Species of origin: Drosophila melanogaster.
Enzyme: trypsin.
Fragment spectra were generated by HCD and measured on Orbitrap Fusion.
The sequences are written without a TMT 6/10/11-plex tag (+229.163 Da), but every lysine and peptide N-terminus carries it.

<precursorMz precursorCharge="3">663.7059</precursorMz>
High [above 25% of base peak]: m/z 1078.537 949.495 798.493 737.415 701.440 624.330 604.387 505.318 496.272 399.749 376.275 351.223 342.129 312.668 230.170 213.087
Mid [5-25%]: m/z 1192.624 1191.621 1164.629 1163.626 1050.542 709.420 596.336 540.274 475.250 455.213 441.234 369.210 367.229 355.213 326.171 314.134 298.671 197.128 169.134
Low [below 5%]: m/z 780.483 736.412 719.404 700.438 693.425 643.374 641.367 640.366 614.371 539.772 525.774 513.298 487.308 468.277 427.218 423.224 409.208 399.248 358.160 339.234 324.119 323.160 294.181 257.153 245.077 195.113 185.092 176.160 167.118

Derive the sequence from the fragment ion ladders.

The precursor at m/z 663.7059, charge 3+, has a neutral mass of 1988.096 Da.

Take water plus a proton (19.018) as the start and read the y series from the C-terminus:
y1 376.275: +357.257 = K(+229.16)
y2 505.318: +129.043 = E
y3 604.387: +99.069 = V
y4 701.440: +97.053 = P
y5 798.493: +97.053 = P
Delta mass, final y ion to intact peptide (MH+): 1190.61 = unidentified residues

Beginning at a proton (1.007), read the b ions from the N-terminus:
b1 367.229: +366.222 = H with the terminal +229.16
b2 496.272: +129.043 = E
b3 624.330: +128.058 = Q
b4 737.415: +113.085 = L/I
b6 949.495: +212.080 = perhaps D + P (order unknown)
b7 1078.537: +129.042 = E
b8 1191.621: +113.084 = L/I

So far the sequence reads HEQL<gap 212.080>ELPPVEK, with masses in place of the unread parts. Leu and Ile weigh the same, so both are written L.

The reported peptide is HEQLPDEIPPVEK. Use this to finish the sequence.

212.080: PD, 212.080 by calculation
Total: 1988.098 Da calculated, 1988.096 Da from the precursor.

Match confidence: 99%
Ions assigned: 167.118 [int. PP-CO], 169.134 [int. PV-CO], 185.092 [int. PD-CO], 195.113 [int. PP], 197.128 [int. PV], 213.087 [int. PD], 230.170 [cleaved tag], 245.077 [int. DE], 294.181 [y3-NH3^2], 312.668 [b3^2], 324.119 [int. PDE-H2O], 326.171 [int. LPD], 339.234 [a1], 342.129 [int. PDE], 351.223 [y4^2], 358.160 [int. DEI], 367.229 [b1], 369.210 [b4^2], 376.275 [y1], 399.749 [y5^2], 423.224 [int. PPVE], 455.213 [int. LPDE], 468.277 [a2], 475.250 [b6^2], 487.308 [y2-H2O], 496.272 [b2], 505.318 [y2], 539.772 [b7^2], 540.274 [b7^2+i], 596.336 [a3], 604.387 [y3], 624.330 [b3], 701.440 [y4], 709.420 [a4], 719.404 [b4-H2O], 737.415 [b4], 780.483 [y5-H2O], 798.493 [y5], 949.495 [b6], 1050.542 [a7], 1078.537 [b7], 1163.626 [a8], 1164.629 [a8+i], 1191.621 [b8], 1192.624 [b8+i]